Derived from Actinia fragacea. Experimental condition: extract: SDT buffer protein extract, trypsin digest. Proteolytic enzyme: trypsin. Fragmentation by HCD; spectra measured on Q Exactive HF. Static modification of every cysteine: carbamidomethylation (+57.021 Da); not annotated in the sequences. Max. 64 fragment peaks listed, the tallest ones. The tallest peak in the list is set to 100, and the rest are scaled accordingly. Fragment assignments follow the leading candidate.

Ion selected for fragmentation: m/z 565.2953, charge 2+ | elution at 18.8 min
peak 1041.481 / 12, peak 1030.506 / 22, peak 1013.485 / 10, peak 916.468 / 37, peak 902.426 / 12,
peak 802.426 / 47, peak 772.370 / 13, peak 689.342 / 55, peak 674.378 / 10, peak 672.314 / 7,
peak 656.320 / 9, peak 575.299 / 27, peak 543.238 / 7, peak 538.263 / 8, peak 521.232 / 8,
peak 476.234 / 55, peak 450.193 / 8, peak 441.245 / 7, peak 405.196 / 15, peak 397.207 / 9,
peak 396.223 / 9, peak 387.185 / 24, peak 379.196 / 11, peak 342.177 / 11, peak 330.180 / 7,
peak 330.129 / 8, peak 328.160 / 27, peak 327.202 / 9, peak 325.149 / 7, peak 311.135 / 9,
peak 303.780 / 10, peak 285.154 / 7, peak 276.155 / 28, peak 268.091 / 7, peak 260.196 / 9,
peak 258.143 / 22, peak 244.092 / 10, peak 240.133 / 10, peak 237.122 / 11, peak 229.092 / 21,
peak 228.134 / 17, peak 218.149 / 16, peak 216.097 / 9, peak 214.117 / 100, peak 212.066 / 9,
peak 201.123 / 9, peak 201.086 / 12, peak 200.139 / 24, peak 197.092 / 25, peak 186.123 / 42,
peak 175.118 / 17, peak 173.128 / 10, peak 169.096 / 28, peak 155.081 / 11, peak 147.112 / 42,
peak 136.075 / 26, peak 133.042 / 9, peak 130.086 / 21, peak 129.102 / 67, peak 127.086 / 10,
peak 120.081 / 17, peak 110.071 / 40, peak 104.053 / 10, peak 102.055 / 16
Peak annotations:
147.112: y1
276.155: y2
405.196: y3
476.234: y4
575.299: y5
689.342: y6
802.426: y7
916.468: y8
1030.506: y9
214.117: b2
328.160: b3
441.245: b4
129.102: y1-H2O
130.086: y1-NH3
258.143: y2-H2O
387.185: y3-H2O
672.314: y6-NH3
1013.485: y9-NH3
197.092: b2-NH3
311.135: b3-NH3
538.263: b5-NH3
186.123: a2
200.139: internal NL-CO
201.086: internal AE
228.134: internal NL
229.092: internal NN
285.154: internal NVA
327.202: internal LNV
330.129: internal AEE
342.177: internal NNL
102.055: imm(E)
Rank 1: VNNLNVAEEK (99%)
PTMs: none; Monoisotopic mass: 1128.5775 Da; Precursor error: -1.3 ppm; Explained intensity: 67%; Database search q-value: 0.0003; Protein: Superoxide dismutase (LOC116292528, A0A6P8HSS1); Residues: 61-70; Observed mass: 1128.576 Da; Cleavage: one end was not made by the enzyme; Stretches of unproven order: none